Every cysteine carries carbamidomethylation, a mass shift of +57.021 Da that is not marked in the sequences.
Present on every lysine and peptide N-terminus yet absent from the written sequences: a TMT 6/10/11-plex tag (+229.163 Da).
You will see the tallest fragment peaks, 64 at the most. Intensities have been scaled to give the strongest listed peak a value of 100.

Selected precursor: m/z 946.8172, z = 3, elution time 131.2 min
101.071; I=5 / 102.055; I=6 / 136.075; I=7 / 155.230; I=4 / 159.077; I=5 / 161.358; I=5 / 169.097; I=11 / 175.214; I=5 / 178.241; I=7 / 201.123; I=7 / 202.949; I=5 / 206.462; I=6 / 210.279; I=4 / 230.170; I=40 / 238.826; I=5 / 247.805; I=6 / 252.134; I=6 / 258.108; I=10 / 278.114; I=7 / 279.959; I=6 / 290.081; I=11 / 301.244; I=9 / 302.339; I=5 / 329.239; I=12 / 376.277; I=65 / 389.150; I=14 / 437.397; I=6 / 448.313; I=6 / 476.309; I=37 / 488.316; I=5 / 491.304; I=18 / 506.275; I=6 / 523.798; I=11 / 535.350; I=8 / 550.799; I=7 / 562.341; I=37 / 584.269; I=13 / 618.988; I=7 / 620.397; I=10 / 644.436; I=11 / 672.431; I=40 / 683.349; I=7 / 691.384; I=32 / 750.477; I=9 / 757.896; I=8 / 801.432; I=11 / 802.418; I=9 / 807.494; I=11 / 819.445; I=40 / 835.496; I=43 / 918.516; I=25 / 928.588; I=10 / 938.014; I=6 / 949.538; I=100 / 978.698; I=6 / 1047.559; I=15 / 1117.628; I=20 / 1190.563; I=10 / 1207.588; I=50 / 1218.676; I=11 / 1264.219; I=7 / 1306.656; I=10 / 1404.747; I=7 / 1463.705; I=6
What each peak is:
376.277  y1 +K
491.304  y2 +D
562.341  y3 +A
691.384  y4 +E
819.445  y5 +Q
918.516  y6 +V
1047.559  y7 +E
1207.588  y8 +C
1306.656  y9 +V
329.239  b1 +V
476.309  b2 +F
672.431  b4 +PV
835.496  b5 +Y
949.538  b6 +N
1117.628  b8 +PA
1218.676  b9 +T
1404.747  b11 +GE
801.432  y5-H2O
802.418  y5-NH3
1190.563  y8-NH3
301.244  a1
448.313  a2
644.436  a4
807.494  a5
159.077  internal TG
169.097  internal PA
258.108  internal EQ
278.114  internal YN
290.081  internal CE
389.150  internal VCE
584.269  internal PATGEQ
101.071  immonium Q
102.055  immonium E
136.075  immonium Y
230.170  cleaved tag
Peptide: VFPVYNPATGEQVCEVQEADK
Est. probability: 0.99
Calculated monoisotopic mass: 2837.4311 Da | Cleavages seen: 17 of 20 | Protein match: Aldehyde dehydrogenase domain-containing protein (ALDH1A1, A0ABI7YR29) | Precursor neutral mass: 2837.430 Da | Residues the ladder does not order: P3-V4, P7-A8, G10-E11

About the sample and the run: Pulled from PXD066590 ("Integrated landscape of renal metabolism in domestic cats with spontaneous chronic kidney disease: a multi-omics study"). This one is from Felis catus. Recorded for this sample: material: kidney cortex. The proteins underwent trypsin digestion. Data were collected on Orbitrap Fusion Lumos.